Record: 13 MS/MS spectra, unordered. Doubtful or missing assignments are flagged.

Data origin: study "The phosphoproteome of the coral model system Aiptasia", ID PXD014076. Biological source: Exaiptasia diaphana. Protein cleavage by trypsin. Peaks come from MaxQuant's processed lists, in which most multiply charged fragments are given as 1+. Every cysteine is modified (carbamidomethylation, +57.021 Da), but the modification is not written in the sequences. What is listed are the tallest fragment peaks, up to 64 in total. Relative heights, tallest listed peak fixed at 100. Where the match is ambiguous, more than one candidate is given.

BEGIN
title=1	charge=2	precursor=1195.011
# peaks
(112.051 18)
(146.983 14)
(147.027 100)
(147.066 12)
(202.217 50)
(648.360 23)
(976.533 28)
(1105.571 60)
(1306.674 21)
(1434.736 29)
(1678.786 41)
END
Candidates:
1. (ac)-AESS(ph)DVDEETVESQLTAESIK	about even
2. (ac)-AES(ph)SDVDEETVESQLTAESIK	less likely
The fragments leave the site open.
From protein: Transcription initiation factor TFIID subunit 6 (A0A913XCK7) | Protein positions: 2-22
Annotated peaks, taking the likeliest candidate:
648.360 y6+
976.533 y9+
1105.571 y10+
1434.736 y13+
1678.786 y15+

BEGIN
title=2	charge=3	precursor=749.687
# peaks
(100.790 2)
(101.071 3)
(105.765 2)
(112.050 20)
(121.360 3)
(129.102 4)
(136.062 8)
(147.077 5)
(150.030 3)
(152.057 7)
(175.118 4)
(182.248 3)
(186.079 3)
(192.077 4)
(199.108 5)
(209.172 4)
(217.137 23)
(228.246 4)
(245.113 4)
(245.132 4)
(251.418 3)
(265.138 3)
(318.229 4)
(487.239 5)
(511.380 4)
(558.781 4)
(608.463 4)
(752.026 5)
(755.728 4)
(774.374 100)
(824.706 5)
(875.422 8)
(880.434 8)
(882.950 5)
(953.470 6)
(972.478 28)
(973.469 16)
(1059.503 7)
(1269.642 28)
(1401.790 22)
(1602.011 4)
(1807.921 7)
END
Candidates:
1. MLS(ph)ASSAHLPLSPTPSNDSVR	more likely than not
2. MLSAS(ph)SAHLPLSPTPSNDSVR	less likely
The fragments leave the site open.
From protein: WD repeat and FYVE domain-containing protein 3 (A0A913WTW7) | Protein positions: 18-38
Annotated peaks, taking the likeliest candidate:
175.118 y1+
199.108 int(PT)
217.137 a2+
245.132 b2+
774.374 y7+
875.422 y8+
880.434 b9-H3PO4+
882.950 y17++
972.478 y9+
1059.503 y10+
1269.642 y12+

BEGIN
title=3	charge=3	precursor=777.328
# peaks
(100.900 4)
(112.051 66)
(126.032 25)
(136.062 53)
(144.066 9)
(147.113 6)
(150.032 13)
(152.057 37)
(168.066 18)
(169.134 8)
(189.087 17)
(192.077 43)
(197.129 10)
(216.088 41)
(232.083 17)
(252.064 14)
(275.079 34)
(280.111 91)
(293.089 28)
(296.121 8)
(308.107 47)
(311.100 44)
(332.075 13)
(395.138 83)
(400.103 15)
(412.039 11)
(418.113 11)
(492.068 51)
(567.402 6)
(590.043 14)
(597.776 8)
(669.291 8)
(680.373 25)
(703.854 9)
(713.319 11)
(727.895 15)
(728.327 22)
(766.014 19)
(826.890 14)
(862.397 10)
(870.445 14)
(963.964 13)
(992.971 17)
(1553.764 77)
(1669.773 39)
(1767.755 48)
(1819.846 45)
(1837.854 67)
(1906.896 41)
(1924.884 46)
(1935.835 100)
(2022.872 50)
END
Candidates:
1. CFSPAPNTSSRPS(ph)T(ph)PAVEHK	less likely
2. CFSPAPNTSS(ph)RPST(ph)PAVEHK	less likely
3. CFSPAPNTS(ph)SRPST(ph)PAVEHK	less likely
4. CFSPAPNTSS(ph)RPS(ph)TPAVEHK	less likely
The fragments leave the site open.
Annotated peaks, taking the likeliest candidate:
147.113 y1+
280.111 a2+
308.107 b2+
395.138 b3+
680.373 y6+
1669.773 y15-H3PO4+
1767.755 y15+
1837.854 y17-H3PO4+
1924.884 y18-H3PO4+
1935.835 y17+
2022.872 y18+

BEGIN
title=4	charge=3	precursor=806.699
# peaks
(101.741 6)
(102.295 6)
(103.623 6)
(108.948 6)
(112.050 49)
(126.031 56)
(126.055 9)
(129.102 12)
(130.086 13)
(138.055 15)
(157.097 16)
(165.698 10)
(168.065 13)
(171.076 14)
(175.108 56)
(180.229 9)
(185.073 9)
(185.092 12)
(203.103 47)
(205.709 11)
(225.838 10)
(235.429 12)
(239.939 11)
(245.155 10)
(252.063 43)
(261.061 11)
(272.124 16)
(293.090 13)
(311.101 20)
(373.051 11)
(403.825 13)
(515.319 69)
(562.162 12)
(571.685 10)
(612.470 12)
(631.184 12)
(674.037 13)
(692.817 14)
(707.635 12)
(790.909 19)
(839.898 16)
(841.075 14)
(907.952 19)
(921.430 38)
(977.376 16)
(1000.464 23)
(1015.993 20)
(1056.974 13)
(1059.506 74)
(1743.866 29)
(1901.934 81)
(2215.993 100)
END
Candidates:
1. TTSESAYSNITSHS(ph)NGSVPTIGK	less likely
2. TTSESAYSNITSHSNGS(ph)VPTIGK	less likely
3. TTSESAYSNITS(ph)HSNGSVPTIGK	less likely
4. TTSESAYSNIT(ph)SHSNGSVPTIGK	less likely
The fragments leave the site open.
From protein: Ras-related GTP-binding protein (A0A913XNS7) | Protein positions: 225-247
Annotated peaks, taking the likeliest candidate:
129.102 y1-H2O+
130.086 y1-NH3+
175.108 a2+
185.092 b2-H2O+
203.103 b2+
272.124 b3-H2O+
515.319 y5+
790.909 y16-H3PO4++
839.898 y16++
907.952 y18-H3PO4++
921.430 y17++
1000.464 y19++
1015.993 y20-H3PO4++
1059.506 y21-H3PO4++
1743.866 y17-H3PO4+
1901.934 y19-H3PO4+
2215.993 y21+

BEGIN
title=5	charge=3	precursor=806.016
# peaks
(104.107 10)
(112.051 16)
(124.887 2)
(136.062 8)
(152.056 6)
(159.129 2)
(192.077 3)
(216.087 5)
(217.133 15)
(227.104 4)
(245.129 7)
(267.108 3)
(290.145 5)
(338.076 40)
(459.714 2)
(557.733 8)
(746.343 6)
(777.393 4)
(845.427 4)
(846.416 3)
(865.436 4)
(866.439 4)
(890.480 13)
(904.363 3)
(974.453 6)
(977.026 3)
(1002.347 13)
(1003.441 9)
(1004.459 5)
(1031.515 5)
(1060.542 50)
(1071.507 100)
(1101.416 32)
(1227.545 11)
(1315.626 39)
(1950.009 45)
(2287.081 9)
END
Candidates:
1. KES(ph)FDEDAVPFPEVNNLDDR	highly likely
Formula: C101H151N26O41P | Calculated monoisotopic mass: 2415.0268 Da | From protein: Endosome-associated-trafficking regulator 1 (A0A913X798) | Protein positions: 51-70
Annotated peaks:
217.133 int(PF-CO)
227.104 int(PE)
245.129 int(PF)
290.145 y2+
746.343 y6+
904.363 b8-H3PO4+
974.453 y8+
1002.347 b8+
1003.441 b9-H3PO4+
1071.507 y9+
1101.416 b9+
1315.626 y11+

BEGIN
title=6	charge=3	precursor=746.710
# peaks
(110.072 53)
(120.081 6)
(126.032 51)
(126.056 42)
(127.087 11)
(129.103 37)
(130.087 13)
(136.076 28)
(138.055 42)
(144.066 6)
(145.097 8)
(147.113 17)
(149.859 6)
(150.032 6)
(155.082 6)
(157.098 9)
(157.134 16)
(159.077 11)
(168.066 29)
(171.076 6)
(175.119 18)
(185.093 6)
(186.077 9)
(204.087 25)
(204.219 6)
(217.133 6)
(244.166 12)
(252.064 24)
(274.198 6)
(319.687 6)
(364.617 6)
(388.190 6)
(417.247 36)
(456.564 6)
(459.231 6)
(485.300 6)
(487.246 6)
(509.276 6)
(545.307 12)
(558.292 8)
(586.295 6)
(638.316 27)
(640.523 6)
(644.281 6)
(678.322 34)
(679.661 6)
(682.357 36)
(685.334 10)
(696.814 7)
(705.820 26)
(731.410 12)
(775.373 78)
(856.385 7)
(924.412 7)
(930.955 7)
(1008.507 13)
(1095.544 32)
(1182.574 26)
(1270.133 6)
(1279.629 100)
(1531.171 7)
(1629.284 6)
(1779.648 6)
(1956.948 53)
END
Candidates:
1. IAPPGTGVEHPSSYNSVQGNVK	highly likely
Formula: C97H152N28O33 | Calculated monoisotopic mass: 2237.1077 Da | From protein: Calponin-homology (CH) domain-containing protein (A0A913YPS9) | Protein positions: 142-163
Annotated peaks:
110.072 immonium H
129.103 y1-H2O+
130.087 y1-NH3+
136.076 immonium Y
147.113 y1+
157.134 a2+
417.247 y4+
509.276 int(PPGTGV)
545.307 y5+
685.334 y20+++
731.410 y7+
930.955 b19-H2O++
1008.507 y9+
1095.544 y10+
1182.574 y11+
1279.629 y12+
1956.948 y19+

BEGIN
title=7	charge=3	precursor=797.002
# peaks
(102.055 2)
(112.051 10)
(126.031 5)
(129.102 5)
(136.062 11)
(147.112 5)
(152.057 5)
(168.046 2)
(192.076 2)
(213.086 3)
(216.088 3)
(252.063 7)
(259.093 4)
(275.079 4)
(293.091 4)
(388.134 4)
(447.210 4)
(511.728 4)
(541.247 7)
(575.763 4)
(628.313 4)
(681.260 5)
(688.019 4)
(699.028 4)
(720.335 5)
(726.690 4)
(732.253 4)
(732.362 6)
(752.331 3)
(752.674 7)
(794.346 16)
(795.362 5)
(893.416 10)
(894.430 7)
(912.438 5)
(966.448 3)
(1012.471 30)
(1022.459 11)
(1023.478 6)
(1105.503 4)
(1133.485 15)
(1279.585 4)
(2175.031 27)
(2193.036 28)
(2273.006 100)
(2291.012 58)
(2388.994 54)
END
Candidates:
1. RS(ph)IDEIVETSS(ph)PDATEHSQK	highly likely
Formula: C91H151N27O44P2 | Calculated monoisotopic mass: 2387.9883 Da | From protein: Protein kinase domain-containing protein (A0A913WWU9) | Protein positions: 12-31
Annotated peaks:
102.055 immonium E
129.102 y1-H2O+
147.112 y1+
447.210 b7++
511.728 b8++
541.247 y10-H3PO4++
628.313 y5+
681.260 b5+
794.346 b6+
893.416 b7+
1012.471 y9+
1022.459 b8+
1105.503 b9-H2O+
2388.994 p+

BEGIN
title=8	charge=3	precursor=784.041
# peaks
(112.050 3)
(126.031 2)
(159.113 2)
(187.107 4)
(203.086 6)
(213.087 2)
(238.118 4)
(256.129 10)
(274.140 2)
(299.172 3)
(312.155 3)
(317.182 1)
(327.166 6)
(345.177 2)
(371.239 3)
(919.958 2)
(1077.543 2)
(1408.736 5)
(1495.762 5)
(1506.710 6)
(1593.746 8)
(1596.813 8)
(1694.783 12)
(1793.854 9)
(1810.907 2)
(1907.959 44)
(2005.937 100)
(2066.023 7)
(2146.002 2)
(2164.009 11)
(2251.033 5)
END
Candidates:
1. VSSAPDVTSPYTEQRPPS(ph)PVR	highly likely
2. VSSAPDVTSPYT(ph)EQRPPSPVR	less likely
The fragments leave the site open.
Formula: C98H157N28O37P | Calculated monoisotopic mass: 2349.1002 Da
Annotated peaks, taking the likeliest candidate:
159.113 a2+
187.107 b2+
213.087 int(PD)
256.129 b3-H2O+
274.140 b3+
312.155 int(PDV)
317.182 a4+
327.166 b4-H2O+
345.177 b4+
371.239 y3+
1408.736 y12-H3PO4+
1495.762 y13-H3PO4+
1506.710 y12+
1593.746 y13+
1596.813 y14-H3PO4+
1694.783 y14+
1793.854 y15+
1810.907 y16-H3PO4+
1907.959 y17-H3PO4+
2005.937 y17+
2066.023 y19-H3PO4+
2146.002 y19-H2O+
2164.009 y19+
2251.033 y20+

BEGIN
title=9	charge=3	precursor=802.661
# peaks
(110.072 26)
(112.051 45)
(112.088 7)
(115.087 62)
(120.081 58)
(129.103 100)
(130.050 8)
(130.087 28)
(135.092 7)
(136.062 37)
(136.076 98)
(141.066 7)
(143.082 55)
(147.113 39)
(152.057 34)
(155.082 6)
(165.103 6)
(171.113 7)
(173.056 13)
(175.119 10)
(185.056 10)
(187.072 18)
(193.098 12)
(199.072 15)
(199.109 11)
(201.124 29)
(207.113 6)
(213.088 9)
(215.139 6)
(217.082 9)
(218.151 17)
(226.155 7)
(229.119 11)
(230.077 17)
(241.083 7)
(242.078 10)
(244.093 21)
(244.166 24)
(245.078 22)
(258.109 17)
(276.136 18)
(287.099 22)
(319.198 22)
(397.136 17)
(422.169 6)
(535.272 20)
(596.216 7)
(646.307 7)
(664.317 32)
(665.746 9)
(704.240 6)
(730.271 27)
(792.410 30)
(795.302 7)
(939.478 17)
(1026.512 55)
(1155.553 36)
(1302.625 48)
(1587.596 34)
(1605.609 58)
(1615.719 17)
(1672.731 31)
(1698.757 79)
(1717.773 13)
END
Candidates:
1. AADGGGYTS(ph)DEFESFKESETAK	about even
2. AADGGGY(ph)TSDEFESFKESETAK	less likely
3. AADGGGYT(ph)SDEFESFKESETAK	less likely
The fragments leave the site open.
From protein: Centrosome-associated protein 350-like (A0A913YPX8) | Protein positions: 1364-1385
Annotated peaks, taking the likeliest candidate:
115.087 a2+
120.081 immonium F
129.103 y1-H2O+
130.087 y1-NH3+
136.076 immonium Y
143.082 b2+
147.113 y1+
173.056 int(DG)
187.072 int(AD)
199.072 int(ES-H2O)
201.124 y2-NH3+
217.082 int(ES)
218.151 y2+
230.077 int(DGG)
244.093 int(ADG)
245.078 int(DE)
258.109 b3+
287.099 int(DGGG)
319.198 y3+
535.272 y5+
646.307 y6-H2O+
664.317 y6+
792.410 y7+
939.478 y8+
1026.512 y9+
1155.553 y10+
1302.625 y11+
1615.719 y14-H3PO4+

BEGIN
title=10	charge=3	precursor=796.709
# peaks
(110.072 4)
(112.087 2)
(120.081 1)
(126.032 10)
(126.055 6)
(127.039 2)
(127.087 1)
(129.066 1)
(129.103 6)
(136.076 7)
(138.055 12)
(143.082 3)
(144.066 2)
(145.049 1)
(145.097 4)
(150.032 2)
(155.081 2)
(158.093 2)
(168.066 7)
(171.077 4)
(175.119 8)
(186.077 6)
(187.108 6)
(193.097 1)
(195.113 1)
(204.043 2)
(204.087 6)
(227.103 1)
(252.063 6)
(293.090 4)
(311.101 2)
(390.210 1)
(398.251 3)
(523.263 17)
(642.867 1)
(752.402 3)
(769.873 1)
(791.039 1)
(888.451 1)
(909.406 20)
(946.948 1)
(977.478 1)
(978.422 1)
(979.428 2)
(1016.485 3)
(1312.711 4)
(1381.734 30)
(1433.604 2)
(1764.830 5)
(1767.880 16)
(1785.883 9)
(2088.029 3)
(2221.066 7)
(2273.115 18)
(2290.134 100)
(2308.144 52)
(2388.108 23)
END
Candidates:
1. IQRQPELYQRS(ph)PSSDQGYR	highly likely
Formula: C98H155N32O36P | Calculated monoisotopic mass: 2387.1019 Da
Annotated peaks:
112.087 immonium R-NH3
136.076 immonium Y
158.093 y1-NH3+
175.119 y1+
398.251 b3+
523.263 y4+
752.402 b6+
769.873 y13-H3PO4++
791.039 p-NH3+++
909.406 y8+
946.948 y16-H3PO4++
978.422 y9-H3PO4+
1312.711 b10+
1381.734 b11-H3PO4+
1764.830 y15-H3PO4+
1767.880 b15-H3PO4+
2388.108 p+

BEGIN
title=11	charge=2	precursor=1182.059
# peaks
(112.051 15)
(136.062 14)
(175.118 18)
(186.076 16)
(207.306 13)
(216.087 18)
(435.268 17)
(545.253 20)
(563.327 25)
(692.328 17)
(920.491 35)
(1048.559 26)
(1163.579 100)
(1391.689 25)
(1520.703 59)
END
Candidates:
1. DLEQQTQEDIDQSNGVQFIR	highly likely
Formula: C98H155N29O39 | Calculated monoisotopic mass: 2362.1037 Da | From protein: Coronin (A0A913Y1F7) | Protein positions: 251-270
Annotated peaks:
175.118 y1+
435.268 y3+
563.327 y4+
920.491 y8+
1048.559 y9+
1163.579 y10+
1391.689 y12+

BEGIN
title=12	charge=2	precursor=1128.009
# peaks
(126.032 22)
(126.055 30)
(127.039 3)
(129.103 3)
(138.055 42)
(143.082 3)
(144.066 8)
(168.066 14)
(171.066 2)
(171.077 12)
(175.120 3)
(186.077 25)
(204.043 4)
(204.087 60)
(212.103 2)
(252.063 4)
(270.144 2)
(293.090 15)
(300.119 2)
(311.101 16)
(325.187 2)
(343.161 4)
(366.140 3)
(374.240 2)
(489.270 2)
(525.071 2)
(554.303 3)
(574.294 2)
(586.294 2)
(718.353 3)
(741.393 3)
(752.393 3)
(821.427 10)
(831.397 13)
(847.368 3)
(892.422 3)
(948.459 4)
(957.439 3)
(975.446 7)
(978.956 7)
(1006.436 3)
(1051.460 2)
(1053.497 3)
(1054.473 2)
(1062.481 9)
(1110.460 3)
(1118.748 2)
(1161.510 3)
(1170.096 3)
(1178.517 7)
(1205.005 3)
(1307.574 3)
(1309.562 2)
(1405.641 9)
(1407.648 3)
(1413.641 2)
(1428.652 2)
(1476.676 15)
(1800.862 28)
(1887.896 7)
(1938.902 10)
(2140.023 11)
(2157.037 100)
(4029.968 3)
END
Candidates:
1. S(ph)LSSPNLANLDDDSKEDNIK	about even
2. SLS(ph)SPNLANLDDDSKEDNIK	about even
3. SLSS(ph)PNLANLDDDSKEDNIK	less likely
The fragments leave the site open.
Annotated peaks, taking the likeliest candidate:
129.103 y1-H2O+
270.144 b3-H3PO4+
374.240 y3+
489.270 y4+
752.393 b8-H3PO4+
892.422 y16-NH3++
948.459 y8+
978.956 y18-H2O++
1161.510 y10-NH3+
1178.517 y10+
1307.574 b12+
1405.641 y12+
1476.676 y13+
1800.862 y16+
1887.896 y17+

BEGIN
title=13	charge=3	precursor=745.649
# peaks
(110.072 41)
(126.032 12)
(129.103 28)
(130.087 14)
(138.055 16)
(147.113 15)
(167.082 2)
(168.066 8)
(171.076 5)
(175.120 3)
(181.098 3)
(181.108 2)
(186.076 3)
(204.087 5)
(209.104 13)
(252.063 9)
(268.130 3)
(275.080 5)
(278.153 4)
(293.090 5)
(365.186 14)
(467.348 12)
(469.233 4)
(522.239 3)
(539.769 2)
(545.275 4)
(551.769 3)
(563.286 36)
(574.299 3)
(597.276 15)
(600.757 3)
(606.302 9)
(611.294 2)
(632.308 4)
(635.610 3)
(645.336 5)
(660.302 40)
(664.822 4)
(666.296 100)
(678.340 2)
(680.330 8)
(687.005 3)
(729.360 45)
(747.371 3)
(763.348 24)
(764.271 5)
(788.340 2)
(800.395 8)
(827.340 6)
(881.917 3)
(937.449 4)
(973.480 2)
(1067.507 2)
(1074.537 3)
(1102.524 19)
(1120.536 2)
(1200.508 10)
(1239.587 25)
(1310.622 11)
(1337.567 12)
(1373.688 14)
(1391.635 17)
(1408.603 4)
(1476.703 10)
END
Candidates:
1. TSHRDS(ph)PPLEHAPS(ph)PTSMK	highly likely
Formula: C87H141N27O36P2S | Calculated monoisotopic mass: 2233.9228 Da | From protein: Chromo domain-containing protein (A0A913YBQ6) | Protein positions: 143-161
Annotated peaks:
110.072 immonium H
129.103 y1-H2O+
130.087 y1-NH3+
147.113 y1+
171.076 b2-H2O+
181.108 int(HA-CO)
209.104 int(HA)
278.153 y2+
365.186 y3+
469.233 y9-H3PO4++
545.275 y5-H2O+
551.769 b10-H3PO4++
563.286 y5+
574.299 int(PPLEH)
597.276 b5+
600.757 b10++
632.308 y6-H3PO4+
645.336 int(PPLEHA)
666.296 b6-H3PO4+
729.360 y7-H3PO4+
763.348 b7-H3PO4+
764.271 b6+
800.395 y8-H3PO4+
827.340 y7+
937.449 y9-H3PO4+
973.480 b9-H3PO4+
1102.524 b10-H3PO4+
1200.508 b10+
1239.587 b11-H3PO4+
1310.622 b12-H3PO4+
1337.567 b11+
1373.688 y13-H3PO4+
1408.603 b12+